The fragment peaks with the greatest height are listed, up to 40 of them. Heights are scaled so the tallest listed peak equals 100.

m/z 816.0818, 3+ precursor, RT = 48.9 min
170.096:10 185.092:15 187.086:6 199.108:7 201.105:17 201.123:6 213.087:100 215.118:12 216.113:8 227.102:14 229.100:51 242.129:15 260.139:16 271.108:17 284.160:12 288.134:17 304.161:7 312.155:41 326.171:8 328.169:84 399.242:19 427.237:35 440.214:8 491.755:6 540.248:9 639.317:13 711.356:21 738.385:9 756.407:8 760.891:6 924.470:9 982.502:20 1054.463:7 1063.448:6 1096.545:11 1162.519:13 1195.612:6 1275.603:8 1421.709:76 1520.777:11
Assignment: WTPDVPMVVPEVNPEHMEVIK
Estimated confidence: probable, 90%
Molecular formula: C111H172N26O32S2; Theoretical neutral mass: 2445.2072 Da; Precursor error: +6.7 ppm; Intensity explained: 53%; From protein: Aspartate-semialdehyde dehydrogenase (asd, C7GFF4); Residues: 119-139; Organism: Roseburia intestinalis
What each peak is:
a2 260.139
b2 288.134
internal PDV 312.155
internal VPE 326.171
internal VPM 328.169
internal VPMV 427.237
internal PEVN 440.214
y8++ 491.755
internal PDVPM 540.248
internal PDVPMV 639.317
y12++ 711.356
y6 756.407
y13++ 760.891
y16++ 924.470
y8 982.502
y9 1096.545
y10 1195.612
y12 1421.709
y13 1520.777

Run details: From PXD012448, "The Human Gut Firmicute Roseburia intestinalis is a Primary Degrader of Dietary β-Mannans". Source organism: Roseburia intestinalis L1-82. Recorded for this sample: strain: L1-82; genome: PRJNA30005; medium: YCFA with 0.5% glucose; time: mid-exponential phase. Enzymatic digestion was performed using trypsin. Run on Q Exactive, fragmented with HCD.